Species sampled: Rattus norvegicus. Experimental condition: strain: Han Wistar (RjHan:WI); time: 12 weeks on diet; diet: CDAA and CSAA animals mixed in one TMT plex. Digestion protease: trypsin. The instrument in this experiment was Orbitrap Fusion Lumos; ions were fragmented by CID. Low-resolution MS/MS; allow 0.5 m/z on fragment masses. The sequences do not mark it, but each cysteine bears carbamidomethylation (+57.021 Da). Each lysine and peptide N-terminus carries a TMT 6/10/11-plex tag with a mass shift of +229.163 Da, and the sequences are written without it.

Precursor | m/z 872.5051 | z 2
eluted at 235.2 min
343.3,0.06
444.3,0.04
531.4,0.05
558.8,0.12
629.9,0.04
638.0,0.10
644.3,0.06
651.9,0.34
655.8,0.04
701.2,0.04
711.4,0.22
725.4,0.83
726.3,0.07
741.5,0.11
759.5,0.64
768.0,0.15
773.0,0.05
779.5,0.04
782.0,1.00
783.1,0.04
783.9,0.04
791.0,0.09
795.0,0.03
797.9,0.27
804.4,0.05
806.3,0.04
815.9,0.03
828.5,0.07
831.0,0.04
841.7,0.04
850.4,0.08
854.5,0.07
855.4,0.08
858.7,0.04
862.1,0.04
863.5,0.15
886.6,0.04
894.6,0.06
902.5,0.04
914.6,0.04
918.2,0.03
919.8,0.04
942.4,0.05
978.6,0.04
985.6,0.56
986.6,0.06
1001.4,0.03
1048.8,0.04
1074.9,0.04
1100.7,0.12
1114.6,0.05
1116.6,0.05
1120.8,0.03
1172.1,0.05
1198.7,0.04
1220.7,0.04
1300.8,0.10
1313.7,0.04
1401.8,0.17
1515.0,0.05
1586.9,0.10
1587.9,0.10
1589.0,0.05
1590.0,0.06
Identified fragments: 343.3 b1, 444.3 b2, 531.4 b3, 558.8 b6²⁺, 651.9 b7²⁺, 725.4 b8²⁺, 741.5 b5-H2O, 759.5 b5, 782.0 b9²⁺, 863.5 precursor-H2O²⁺, 985.6 y5, 986.6 y5 isotope, 1100.7 y6, 1300.8 y8, 1401.8 y9
Proposed peptide: LTSIDKWFLY
Est. probability: 0.99
Mods: only the fixed ones | Formula: C80[13C]8H132N14[15N]2O20 | Calculated monoisotopic mass: 1743.0013 Da | Error: -3.2 ppm | Bonds covered: 9 of 9 | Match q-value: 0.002 | Organism: Rattus norvegicus | Termini: one end was not made by the enzyme | Order not shown by the fragments: none